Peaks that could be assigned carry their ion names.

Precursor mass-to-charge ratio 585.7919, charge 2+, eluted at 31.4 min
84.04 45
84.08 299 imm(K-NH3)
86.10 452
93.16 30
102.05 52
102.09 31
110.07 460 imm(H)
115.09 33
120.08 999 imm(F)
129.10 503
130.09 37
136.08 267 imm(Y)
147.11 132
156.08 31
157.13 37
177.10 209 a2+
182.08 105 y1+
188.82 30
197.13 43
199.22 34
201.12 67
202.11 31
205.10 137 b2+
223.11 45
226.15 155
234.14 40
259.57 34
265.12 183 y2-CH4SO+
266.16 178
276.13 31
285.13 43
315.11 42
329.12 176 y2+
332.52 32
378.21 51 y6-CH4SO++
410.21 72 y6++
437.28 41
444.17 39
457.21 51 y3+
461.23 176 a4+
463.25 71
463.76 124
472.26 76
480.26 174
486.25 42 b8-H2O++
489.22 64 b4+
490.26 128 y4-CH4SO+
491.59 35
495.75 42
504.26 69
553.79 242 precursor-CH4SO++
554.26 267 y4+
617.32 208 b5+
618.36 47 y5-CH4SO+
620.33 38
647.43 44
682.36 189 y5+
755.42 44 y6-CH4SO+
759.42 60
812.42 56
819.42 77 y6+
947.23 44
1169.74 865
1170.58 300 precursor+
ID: FGFHKPKM[Oxidation]Y, 0.99
Mods: oxidation on M8; Molecular formula: C57H79N13O12S; Calculated mass: 1169.5692 Da; Bonds covered: 7 of 8; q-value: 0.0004; Protein: SIN3-HDAC complex-associated factor (SINHCAF, Q9NP50)

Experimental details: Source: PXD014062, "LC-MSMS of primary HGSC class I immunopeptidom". The sample analysed here came from Homo sapiens. Digestion protocol: none (no protease). These spectra were measured on Q Exactive HF.